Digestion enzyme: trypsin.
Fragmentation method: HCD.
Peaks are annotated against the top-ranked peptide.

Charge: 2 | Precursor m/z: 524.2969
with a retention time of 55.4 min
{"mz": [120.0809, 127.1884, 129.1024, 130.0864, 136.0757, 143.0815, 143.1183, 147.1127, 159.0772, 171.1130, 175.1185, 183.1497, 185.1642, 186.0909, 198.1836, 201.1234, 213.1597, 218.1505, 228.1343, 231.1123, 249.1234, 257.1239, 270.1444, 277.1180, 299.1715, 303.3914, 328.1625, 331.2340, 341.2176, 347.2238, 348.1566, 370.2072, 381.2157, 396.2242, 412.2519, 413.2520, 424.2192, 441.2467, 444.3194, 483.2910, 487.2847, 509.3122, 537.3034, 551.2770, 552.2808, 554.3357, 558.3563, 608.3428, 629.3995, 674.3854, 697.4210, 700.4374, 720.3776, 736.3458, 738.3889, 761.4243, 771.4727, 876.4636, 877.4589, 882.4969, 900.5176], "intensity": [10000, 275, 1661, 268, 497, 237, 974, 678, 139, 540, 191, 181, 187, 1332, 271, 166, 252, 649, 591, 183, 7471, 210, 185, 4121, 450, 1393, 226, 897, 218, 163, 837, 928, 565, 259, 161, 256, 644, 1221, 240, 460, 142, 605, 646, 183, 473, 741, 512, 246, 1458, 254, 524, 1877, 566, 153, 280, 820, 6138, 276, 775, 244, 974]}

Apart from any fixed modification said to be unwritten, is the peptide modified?
No modification to report.

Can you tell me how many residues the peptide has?
A total of 10 residues.

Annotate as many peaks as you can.
y_1 +K (147.1127), y_2 +A (218.1505), y_3 +I (331.2340), y_4 +L (444.3194), y_5 +N (558.3563), y_6 +A (629.3995), y_7 +A (700.4374), y_8 +A (771.4727), y_9 +E (900.5176), b_2 +FE (277.1180), b_3 +A (348.1566), y_1-H2O (129.1024), y_1-NH3 (130.0864), y_2-NH3 (201.1234), a_2 (249.1234), internal AA (143.0815), internal NL (228.1343), internal AAN (257.1239), internal ANL (299.1715), internal AAAN (328.1625), internal NLI (341.2176), internal AANL (370.2072), imm(F) (120.0809)

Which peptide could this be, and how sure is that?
{"FEAAANLIAK": "99%"}

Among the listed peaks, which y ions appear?
y1, y2, y3, y4, y5, y6, y7, y8 and y9.

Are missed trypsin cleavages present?
No site was missed.

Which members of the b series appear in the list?
b2 and b3.